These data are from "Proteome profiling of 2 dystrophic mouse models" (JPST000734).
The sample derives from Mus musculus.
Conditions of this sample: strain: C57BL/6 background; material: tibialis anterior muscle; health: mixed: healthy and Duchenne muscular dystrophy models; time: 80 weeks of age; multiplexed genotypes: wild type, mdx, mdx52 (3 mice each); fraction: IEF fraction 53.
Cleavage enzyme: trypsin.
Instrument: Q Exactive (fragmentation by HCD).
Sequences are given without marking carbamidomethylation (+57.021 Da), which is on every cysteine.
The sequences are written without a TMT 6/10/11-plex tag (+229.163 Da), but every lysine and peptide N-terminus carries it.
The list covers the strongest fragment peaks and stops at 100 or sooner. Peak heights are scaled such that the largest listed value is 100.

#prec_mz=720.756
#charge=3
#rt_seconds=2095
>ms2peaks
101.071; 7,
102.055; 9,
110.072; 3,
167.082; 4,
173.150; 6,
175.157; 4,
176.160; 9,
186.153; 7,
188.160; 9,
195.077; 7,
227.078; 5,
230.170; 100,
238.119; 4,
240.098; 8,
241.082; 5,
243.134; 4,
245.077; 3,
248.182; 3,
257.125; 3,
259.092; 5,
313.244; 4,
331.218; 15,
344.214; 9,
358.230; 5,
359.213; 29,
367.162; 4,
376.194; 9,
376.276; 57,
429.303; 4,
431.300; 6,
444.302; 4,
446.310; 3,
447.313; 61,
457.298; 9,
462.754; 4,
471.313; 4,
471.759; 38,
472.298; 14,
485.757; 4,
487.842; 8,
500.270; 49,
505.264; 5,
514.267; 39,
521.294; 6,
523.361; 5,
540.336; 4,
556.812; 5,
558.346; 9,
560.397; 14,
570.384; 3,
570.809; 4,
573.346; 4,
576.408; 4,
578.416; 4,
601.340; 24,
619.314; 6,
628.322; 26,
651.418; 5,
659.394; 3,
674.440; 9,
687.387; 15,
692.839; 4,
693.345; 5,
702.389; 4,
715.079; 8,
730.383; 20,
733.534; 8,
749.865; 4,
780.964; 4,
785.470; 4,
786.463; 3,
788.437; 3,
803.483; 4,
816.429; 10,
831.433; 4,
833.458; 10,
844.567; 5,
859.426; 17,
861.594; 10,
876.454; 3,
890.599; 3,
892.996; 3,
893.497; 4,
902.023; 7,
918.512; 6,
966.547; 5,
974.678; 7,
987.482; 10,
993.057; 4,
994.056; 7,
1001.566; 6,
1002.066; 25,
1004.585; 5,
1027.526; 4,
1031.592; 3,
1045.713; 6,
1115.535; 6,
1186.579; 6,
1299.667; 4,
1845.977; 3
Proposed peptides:
* Q(deam)LEEEQQALQKK (prob. 98%)
PTMs: deamidation on Q1; Elemental formula: C86[13C]12H165N20[15N]3O30; Calculated mass: 2159.2406 Da; Backbone bonds with an ion: 11 of 11; Protein: Tropomyosin beta chain (Tpm2, P58774); Observed mass: 2159.246 Da
Fragment ions:
m/z 376.276: y1
m/z 733.534: y2
m/z 861.594: y3
m/z 431.300: y3++
m/z 974.678: y4
m/z 487.842: y4++
m/z 1045.713: y5
m/z 523.361: y5++
m/z 651.418: y7++
m/z 359.213: b1
m/z 472.298: b2
m/z 601.340: b3
m/z 730.383: b4
m/z 859.426: b5
m/z 987.482: b6
m/z 1115.535: b7
m/z 1186.579: b8
m/z 1299.667: b9
m/z 892.996: b11++
m/z 844.567: y3-NH3
m/z 331.218: a1
m/z 444.302: a2
m/z 573.346: a3
m/z 702.389: a4
m/z 831.433: a5
m/z 715.079: p-NH3+++
m/z 101.071: imm(Q)
m/z 102.055: imm(E)
m/z 230.170: cleaved tag
m/z 893.497: b11++ M+1